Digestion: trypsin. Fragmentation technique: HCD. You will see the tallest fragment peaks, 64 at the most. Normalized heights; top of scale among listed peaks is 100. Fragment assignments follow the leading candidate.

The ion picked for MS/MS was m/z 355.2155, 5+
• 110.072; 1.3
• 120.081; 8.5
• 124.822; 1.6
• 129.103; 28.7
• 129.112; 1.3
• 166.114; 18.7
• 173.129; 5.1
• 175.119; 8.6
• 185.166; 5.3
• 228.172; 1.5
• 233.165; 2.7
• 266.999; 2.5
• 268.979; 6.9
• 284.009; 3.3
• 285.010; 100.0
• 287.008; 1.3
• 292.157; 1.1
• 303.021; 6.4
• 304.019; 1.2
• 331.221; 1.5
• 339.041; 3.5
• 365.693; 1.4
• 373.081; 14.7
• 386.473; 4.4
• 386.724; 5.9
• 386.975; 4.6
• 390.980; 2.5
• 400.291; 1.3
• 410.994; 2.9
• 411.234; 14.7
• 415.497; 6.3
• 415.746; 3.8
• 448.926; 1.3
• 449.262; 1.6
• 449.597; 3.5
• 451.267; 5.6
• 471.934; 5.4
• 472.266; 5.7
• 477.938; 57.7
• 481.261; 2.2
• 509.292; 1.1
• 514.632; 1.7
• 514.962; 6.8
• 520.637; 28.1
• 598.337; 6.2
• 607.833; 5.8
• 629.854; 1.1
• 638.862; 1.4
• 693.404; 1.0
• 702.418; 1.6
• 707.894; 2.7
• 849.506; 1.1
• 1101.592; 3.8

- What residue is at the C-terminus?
  Arginine (R).

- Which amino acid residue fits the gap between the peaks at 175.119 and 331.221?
  The gap comes to 156.102. The residue that fits is arginine (R), residue mass 156.101.

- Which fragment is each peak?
  immonium H at 110.072; immonium F at 120.081; immonium R at 129.112; y(2)^2+ at 166.114; y(1) at 175.119; a(2) at 185.166; y(4)^2+ at 292.157; y(2) at 331.221; y(5)^2+ at 365.693; y(9)^3+ at 411.234; y(10)^3+ at 448.926; y(10)^3+ M+1 at 449.262; y(11)^3+ at 477.938; y(12)^3+ at 520.637; y(9)-NH3^2+ at 607.833; y(11)-NH3^2+ at 707.894

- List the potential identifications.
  {"LVKSIFRVVFHDRR": "confident"}

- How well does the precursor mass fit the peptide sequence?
  The calculated m/z comes out at 355.2147, for an error of +2.4 ppm.